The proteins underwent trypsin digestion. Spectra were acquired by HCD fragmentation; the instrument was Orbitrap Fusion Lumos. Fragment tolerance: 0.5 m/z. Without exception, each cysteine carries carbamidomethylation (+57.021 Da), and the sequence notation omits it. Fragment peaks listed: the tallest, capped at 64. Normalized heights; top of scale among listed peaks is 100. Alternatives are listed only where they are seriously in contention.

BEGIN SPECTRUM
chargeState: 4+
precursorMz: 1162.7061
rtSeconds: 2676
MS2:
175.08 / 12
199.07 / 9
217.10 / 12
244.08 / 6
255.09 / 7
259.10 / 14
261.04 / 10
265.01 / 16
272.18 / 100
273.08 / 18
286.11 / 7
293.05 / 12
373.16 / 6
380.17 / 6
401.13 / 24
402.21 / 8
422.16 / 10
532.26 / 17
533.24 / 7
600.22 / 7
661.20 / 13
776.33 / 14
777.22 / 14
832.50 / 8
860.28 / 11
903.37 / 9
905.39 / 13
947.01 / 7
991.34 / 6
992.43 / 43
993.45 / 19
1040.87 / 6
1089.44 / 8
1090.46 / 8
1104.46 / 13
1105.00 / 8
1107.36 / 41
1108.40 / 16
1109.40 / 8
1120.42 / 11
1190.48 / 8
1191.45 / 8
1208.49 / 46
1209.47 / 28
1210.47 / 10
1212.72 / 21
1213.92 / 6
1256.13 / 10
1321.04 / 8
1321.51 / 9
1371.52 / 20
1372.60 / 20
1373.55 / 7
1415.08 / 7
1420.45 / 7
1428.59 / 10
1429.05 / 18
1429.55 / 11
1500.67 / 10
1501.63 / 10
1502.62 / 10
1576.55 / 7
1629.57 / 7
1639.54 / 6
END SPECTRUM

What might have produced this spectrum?
KNEEMEVMEVEDEGRSGEESESESEYEEYTDSEDEMEPR
Estimated confidence: almost certain

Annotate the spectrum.
y1 175.08, y2-NH3 255.09, y2 272.18, y3 401.13, y3 iso1 402.21, y4 532.26, y4 iso1 533.24, y5 661.20, y6 776.33, b7 860.28, b15++ 903.37, y7 905.39, b8 991.34, y8 992.43, y8 iso1 993.45, y9-H2O 1089.44, y9-NH3 1090.46, b19++ 1104.46, y9 1107.36, y9 iso1 1108.40, b9 1120.42, y10-H2O 1190.48, y10 1208.49, y10 iso1 1209.47, b21++ 1212.72, b22++ 1256.13, y11 1371.52, y11 iso1 1372.60, b25++ 1429.05, y12 1500.67, y12 iso1 1501.63, y13 1629.57

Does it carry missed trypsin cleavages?
After K1 and R15; 2 in total.

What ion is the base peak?
Ion: y2. m/z: 272.18. Corresponds to the last 2 residues (PR), charge 1+.